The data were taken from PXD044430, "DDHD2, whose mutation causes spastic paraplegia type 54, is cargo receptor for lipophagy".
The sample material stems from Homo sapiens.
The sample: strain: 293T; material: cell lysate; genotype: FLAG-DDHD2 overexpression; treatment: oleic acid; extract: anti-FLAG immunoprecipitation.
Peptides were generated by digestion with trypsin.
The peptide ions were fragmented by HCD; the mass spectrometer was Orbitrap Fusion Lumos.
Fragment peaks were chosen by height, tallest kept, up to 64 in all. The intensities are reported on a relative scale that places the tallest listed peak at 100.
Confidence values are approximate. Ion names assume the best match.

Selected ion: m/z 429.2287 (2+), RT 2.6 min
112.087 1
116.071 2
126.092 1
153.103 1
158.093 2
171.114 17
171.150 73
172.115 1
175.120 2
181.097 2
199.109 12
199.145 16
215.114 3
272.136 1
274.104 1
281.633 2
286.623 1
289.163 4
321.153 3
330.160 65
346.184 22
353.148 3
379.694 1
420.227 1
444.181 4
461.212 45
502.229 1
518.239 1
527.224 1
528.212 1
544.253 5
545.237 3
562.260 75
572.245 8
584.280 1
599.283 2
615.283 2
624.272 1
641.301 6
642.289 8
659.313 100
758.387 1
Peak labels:
y4: 562.260
y4++: 281.633
y5: 659.313
y5++: 330.160
y6: 758.387
y6++: 379.694
b2: 199.145
y4-H2O: 544.253
y4-NH3: 545.237
y5-H2O: 641.301
y5-NH3: 642.289
y5-H2O++: 321.153
a2: 171.150
precursor-H2O++: 420.227
Proposed peptide: VVPDNWK
Probability correct: 50%
Competing matches: none in contention